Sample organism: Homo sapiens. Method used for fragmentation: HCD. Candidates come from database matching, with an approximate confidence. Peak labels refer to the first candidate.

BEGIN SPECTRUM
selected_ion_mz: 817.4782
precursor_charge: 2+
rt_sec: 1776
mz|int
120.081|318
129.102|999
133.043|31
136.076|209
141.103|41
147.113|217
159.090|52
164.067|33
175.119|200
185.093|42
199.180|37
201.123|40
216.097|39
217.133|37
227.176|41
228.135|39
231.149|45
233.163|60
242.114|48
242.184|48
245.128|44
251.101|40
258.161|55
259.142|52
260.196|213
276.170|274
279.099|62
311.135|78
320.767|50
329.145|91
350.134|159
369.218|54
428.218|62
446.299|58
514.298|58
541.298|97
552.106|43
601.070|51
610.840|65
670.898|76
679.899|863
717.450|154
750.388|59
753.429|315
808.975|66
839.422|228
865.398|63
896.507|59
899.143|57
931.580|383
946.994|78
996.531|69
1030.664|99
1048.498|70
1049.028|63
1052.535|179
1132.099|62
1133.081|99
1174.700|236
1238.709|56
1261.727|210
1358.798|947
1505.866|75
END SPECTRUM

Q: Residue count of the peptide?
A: Residues: 16.

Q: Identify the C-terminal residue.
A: K, lysine.

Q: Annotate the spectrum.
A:
F immonium: 120.081
y1-H2O: 129.102
y1: 147.113
internal PS: 185.093
internal LS: 201.123
internal FP-CO: 217.133
internal PSG: 242.114
y2-H2O: 242.184
internal FP: 245.128
b2-H2O: 258.161
b2-NH3: 259.142
y2: 260.196
b2: 276.170
internal PSGS: 329.145
y4: 446.299
internal PSGSVL: 541.298
y14-H2O²⁺: 670.898
y14²⁺: 679.899
y7: 717.450
y15²⁺: 753.429
precursor-NH3²⁺: 808.975
y9: 931.580
y10: 1030.664
y12: 1174.700
y13: 1261.727
y14: 1358.798
y15: 1505.866

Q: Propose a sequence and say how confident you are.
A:
1) KFPSGSVLTGTLSVLK [0.99]

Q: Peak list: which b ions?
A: b2.

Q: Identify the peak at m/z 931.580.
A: m/z 931.580 = y9; the last 9 residues (LTGTLSVLK), charge 1+.

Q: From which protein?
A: Tubulin-specific chaperone E (TBCE, Q15813), residues 192 to 207.

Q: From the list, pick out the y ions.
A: y1, y2, y4, y7, y9, y10, y12, y13, y14 and y15.